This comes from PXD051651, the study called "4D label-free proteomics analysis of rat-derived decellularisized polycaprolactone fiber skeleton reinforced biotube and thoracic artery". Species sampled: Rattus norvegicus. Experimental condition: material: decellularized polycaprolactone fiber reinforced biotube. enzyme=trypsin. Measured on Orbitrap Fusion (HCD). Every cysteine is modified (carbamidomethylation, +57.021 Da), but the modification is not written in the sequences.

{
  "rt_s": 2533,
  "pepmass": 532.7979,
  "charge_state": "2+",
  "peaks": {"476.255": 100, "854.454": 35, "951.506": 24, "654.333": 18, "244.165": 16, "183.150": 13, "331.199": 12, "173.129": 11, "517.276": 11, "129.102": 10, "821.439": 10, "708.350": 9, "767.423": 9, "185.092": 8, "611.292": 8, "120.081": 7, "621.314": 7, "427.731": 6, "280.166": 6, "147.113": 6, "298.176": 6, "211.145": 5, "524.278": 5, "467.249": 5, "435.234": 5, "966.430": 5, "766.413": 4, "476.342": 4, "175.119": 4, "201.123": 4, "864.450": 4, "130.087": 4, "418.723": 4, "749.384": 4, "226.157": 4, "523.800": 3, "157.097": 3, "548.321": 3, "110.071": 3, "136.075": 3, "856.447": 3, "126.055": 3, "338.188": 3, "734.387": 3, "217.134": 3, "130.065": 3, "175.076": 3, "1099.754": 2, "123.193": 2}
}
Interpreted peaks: 147.113 is y1, 244.165 is y2, 331.199 is y3, 517.276 is y4, 654.333 is y5, 767.423 is y6, 854.454 is y7, 427.731 is y7++, 951.506 is y8, 476.255 is y8++, 211.145 is b2, 298.176 is b3, 548.321 is b5, 734.387 is b6, 821.439 is b7, 129.102 is y1-H2O, 130.087 is y1-NH3, 226.157 is y2-H2O, 418.723 is y7-H2O++, 467.249 is y8-H2O++, 280.166 is b3-H2O, 183.150 is a2, 523.800 is parent-H2O++, 524.278 is parent-NH3++, 157.097 is PS-CO internal, 173.129 is SL-CO internal, 185.092 is PS internal, 201.123 is SL internal, 435.234 is PSLH internal, 621.314 is PSLHW internal, 708.350 is PSLHWS internal, 110.071 is immonium H
Matches:
- LPSLHWSPK	0.99
Mods: none; Chemical formula: C51H77N13O12; Precursor mass error: -0.2 ppm; Matched intensity: 85%; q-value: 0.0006; Measured neutral mass: 1063.581 Da